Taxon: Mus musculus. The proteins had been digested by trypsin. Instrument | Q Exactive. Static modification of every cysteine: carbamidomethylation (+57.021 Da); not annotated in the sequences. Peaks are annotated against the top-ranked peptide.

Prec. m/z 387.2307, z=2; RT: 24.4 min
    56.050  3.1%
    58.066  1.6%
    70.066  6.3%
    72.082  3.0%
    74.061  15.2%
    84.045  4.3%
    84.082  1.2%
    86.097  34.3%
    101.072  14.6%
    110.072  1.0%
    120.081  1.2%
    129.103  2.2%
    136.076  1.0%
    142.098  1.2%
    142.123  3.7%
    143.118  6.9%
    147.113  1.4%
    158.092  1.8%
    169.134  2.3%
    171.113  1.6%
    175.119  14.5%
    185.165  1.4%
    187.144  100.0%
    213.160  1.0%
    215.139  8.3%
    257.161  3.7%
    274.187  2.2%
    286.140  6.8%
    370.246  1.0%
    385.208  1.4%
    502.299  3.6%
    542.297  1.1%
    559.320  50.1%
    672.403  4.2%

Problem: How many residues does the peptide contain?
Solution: 7 residues.

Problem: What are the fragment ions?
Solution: 175.119 y1, 274.187 y2, 502.299 y4, 559.320 y5, 672.403 y6, 215.139 b2, 158.092 y1-NH3, 257.161 y2-NH3, 370.246 y3-NH3, 542.297 y5-NH3, 74.061 a1, 187.144 a2, 143.118 int LG-CO, 171.113 int LG, 185.165 int LV-CO, 213.160 int LV, 286.140 int LGD, 385.208 int GDLV, 72.082 imm. V, 86.097 imm. L/I

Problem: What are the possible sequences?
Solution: TLGDLVR
How sure: 99%
Lower-ranked matches: none

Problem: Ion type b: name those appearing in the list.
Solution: b2.

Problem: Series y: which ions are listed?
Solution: y1, y2, y4, y5 and y6.

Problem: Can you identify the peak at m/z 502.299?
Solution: The signal at m/z 502.299 is annotated y4: the last 4 residues (DLVR), charge 1+.

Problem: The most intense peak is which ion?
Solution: Assignment for m/z 187.144: a2, i.e. the first 2 residues (TL), charge 1+, minus CO.